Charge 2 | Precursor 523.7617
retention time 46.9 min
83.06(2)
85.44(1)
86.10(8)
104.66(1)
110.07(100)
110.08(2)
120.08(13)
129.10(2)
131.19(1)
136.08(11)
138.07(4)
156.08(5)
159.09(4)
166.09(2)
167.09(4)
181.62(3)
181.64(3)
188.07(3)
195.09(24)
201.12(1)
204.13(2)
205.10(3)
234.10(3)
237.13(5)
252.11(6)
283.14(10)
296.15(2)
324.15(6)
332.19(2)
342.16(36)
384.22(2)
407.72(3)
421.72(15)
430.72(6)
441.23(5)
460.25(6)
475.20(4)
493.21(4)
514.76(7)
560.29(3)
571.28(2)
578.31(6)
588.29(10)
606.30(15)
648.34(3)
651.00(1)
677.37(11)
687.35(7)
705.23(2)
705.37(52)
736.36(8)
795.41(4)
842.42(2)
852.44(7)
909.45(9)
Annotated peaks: y1 at 205.10 | y2 at 342.16 | y3 at 441.23 | y7 at 795.41 | y8 at 852.44 | y9 at 909.45 | b2 at 195.09 | b3 at 252.11 | b6 at 493.21 | b7 at 606.30 | b8 at 705.37 | b9 at 842.42 | b9(2+) at 421.72 | y2-H2O at 324.15 | b3-H2O at 234.10 | b6-H2O at 475.20 | b7-H2O at 588.29 | b8-H2O at 687.35 | a2 at 167.09 | a7 at 578.31 | a8 at 677.37 | p-H2O(2+) at 514.76 | int(VH) at 237.13 | Imm-L/I at 86.10 | Imm-H at 110.07 | Imm-W at 159.09
Best match: HGGPGSIVHW, probability 0.99
PTMs: none
Calculated mass: 1045.5094 Da
Mass error: -0.5 ppm
Intensity explained: 77%
Bond coverage: 7 of 9
Neutral mass: 1045.509 Da
Residues the ladder does not order: P4-S6

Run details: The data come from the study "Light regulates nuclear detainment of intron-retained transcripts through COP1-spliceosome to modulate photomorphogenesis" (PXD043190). The sample under study is from Arabidopsis thaliana. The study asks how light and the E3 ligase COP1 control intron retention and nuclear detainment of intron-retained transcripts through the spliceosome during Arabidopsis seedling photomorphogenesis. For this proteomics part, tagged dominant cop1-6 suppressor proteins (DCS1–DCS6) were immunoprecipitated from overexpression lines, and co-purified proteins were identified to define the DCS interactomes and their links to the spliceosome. Experimental condition: genotype: DCS2 overexpression (YFP tag); treatment: immunoprecipitation bait DCS2 (YFP tag). Digestion of the proteins employed trypsin. Fragment spectra were generated by HCD and measured on Orbitrap Fusion.